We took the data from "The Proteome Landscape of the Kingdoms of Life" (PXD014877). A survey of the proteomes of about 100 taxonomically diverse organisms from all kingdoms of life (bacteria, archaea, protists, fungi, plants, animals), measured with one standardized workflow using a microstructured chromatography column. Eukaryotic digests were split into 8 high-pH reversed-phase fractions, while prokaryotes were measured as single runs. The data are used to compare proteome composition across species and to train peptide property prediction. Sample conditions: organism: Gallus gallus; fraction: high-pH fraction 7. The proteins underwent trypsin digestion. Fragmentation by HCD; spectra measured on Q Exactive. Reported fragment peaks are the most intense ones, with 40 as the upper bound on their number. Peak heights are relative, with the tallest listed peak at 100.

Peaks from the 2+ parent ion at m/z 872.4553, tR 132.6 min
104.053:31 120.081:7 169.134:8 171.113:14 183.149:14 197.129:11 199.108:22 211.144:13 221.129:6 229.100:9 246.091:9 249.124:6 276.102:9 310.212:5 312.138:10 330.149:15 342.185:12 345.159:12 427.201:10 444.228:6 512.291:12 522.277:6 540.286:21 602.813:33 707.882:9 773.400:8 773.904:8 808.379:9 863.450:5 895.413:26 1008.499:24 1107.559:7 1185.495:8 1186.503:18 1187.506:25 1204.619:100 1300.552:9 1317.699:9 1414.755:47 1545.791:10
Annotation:
y7 808.379
y8 +S 895.413
y9 +I 1008.499
y10 +V 1107.559
y11 +P 1204.619
y11^2 602.813
y12 +L 1317.699
y13 +P 1414.755
y13^2 707.882
y14 +M 1545.791
y14^2 773.400
b2 +TP 199.108
b3 +M 330.149
b4 +P 427.201
b5 +L 540.286
b3-H2O 312.138
b5-H2O 522.277
a2 171.113
a5 512.291
precursor-H2O^2 863.450
internal PV-CO 169.134
internal PL-CO 183.149
internal PV 197.129
internal PL 211.144
internal PM 229.100
internal LPV 310.212
internal MPL 342.185
immonium M 104.053
y14^2 isotope 773.904
Top candidate: TPMPLPVISSTTENTR (near certain)
Mods: none
Monoisotopic mass: 1742.8873 Da
Mass error: +5.0 ppm
Share of listed intensity explained: 81%
Bonds covered: 8 of 15
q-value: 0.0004
Precursor neutral mass: 1742.896 Da
Stretches of unproven order: T1-P2, S10-R16